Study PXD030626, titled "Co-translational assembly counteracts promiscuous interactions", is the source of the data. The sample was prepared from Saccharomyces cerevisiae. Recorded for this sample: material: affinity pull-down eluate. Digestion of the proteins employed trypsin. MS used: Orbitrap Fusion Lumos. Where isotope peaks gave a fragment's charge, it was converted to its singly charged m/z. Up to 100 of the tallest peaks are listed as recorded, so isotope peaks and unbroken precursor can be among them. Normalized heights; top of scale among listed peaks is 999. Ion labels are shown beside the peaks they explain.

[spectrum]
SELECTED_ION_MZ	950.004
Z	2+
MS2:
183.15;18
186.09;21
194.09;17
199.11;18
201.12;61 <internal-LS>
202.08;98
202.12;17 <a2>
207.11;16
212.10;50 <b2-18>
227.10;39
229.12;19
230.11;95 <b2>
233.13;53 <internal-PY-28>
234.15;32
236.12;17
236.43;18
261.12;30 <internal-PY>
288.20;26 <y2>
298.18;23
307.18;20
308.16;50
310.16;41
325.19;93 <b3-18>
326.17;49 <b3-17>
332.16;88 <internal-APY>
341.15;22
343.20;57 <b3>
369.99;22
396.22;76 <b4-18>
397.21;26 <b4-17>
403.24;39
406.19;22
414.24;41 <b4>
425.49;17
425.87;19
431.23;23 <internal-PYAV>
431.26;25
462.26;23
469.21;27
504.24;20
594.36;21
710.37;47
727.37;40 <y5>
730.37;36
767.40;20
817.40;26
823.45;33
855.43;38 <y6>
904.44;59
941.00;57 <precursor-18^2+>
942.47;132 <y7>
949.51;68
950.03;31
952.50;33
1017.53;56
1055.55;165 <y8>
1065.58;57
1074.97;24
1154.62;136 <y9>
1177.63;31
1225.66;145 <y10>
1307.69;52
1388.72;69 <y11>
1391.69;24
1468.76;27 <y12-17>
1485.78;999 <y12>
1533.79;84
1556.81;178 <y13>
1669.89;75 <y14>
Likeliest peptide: QTLAPYAVLSQFYELR (almost certain, 99%)
Mods: none
Formula: C89H135N21O25
Intensity explained: 67%
Backbone bonds with an ion: 11 of 15
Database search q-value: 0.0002
Species: Saccharomyces cerevisiae
Precursor neutral mass: 1897.993 Da
Residues the ladder does not order: Q1-T2, F12-E14, L15-R16